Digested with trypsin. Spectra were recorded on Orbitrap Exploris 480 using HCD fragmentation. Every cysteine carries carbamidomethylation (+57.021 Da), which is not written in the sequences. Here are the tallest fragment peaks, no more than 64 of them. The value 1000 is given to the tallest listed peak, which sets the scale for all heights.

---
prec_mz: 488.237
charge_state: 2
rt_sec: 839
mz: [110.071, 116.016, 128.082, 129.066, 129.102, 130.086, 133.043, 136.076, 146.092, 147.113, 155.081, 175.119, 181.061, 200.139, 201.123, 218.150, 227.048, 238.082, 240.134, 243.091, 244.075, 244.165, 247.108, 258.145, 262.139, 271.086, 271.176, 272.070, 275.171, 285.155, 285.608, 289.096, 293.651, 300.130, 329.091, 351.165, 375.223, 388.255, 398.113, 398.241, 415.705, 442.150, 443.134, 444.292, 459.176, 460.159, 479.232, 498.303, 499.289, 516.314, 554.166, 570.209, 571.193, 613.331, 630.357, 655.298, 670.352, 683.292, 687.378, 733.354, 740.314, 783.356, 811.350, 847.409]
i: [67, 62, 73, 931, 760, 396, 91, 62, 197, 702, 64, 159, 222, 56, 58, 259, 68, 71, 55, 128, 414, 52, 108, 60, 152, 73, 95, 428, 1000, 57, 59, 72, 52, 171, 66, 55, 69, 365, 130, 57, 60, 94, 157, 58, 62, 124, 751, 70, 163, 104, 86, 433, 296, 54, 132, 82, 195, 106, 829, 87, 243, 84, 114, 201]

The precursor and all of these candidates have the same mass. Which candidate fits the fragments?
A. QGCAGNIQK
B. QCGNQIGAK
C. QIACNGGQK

Candidate B: QCGNQIGAK. Ion matches (b and y): 5 for A, 10 for B and 3 for C.

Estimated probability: 0.99
Annotated peaks: int. GA at 129.066, y1-H2O at 129.102, y1-NH3 at 130.086, imm(C(cam)) at 133.043, y1 at 147.113, y2-H2O at 200.139, y2-NH3 at 201.123, y2 at 218.150, y3-NH3 at 258.145, b2-H2O at 271.086, b2-NH3 at 272.070, y3 at 275.171, b2 at 289.096, int. GNQ at 300.130, b3-NH3 at 329.091, y4 at 388.255, b4-H2O at 442.150, b4-NH3 at 443.134, b4 at 460.159, precursor-H2O 2+ at 479.232, y5-NH3 at 499.289, y5 at 516.314, b5-H2O at 570.209, b5-NH3 at 571.193, y6-NH3 at 613.331, y6 at 630.357, y7-NH3 at 670.352, b6-H2O at 683.292, y7 at 687.378, b7-H2O at 740.314, b8-H2O at 811.350, y8 at 847.409